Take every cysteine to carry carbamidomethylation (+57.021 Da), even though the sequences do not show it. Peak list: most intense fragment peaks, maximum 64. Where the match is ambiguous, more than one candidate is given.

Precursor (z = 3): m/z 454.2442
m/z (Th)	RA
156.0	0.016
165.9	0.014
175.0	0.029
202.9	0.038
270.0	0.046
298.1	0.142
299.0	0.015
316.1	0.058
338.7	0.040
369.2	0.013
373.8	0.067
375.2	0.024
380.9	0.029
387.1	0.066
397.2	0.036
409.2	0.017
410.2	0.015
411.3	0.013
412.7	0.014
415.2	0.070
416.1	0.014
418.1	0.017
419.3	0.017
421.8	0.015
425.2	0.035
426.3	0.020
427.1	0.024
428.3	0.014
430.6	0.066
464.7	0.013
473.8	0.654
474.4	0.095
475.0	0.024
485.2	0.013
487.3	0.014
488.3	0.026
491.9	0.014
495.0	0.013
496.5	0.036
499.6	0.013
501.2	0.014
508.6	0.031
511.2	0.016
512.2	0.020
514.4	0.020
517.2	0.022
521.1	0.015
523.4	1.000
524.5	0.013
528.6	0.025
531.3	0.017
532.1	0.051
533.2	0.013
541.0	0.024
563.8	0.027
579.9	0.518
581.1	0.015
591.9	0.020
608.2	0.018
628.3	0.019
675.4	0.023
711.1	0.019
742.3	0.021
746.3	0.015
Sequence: DSLVSIAYHSLR (99%)
PTMs: none | Molecular formula: C60H97N17O19 | Calculated mass: 1359.7147 Da | Precursor mass error: -2.9 ppm | Cleavages seen: 7 of 11 | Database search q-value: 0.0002 | From protein: eIF-2-alpha kinase activator gcn1 (gcn1, Q10105) | Residues the ladder does not order: D1-S2, S5-I6, S10-R12
Annotation: 202.9 b2, 298.1 b3-H2O, 316.1 b3, 373.8 y6++, 375.2 y3, 397.2 b4-H2O, 415.2 b4, 416.1 b4 isotope, 425.2 b8++, 473.8 y8++, 512.2 y4, 523.4 y9++, 579.9 y10++, 675.4 y5

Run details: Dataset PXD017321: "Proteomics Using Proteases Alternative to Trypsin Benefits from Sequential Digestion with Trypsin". The sample material stems from Schizosaccharomyces pombe OY26. Experimental condition: strain: oy26; material: whole cell lysate; extract: in-gel digest with AspN. Digested with Asp-N. Setup: LTQ Orbitrap Elite, CID. The fragment scans are low resolution (about ±0.5 m/z).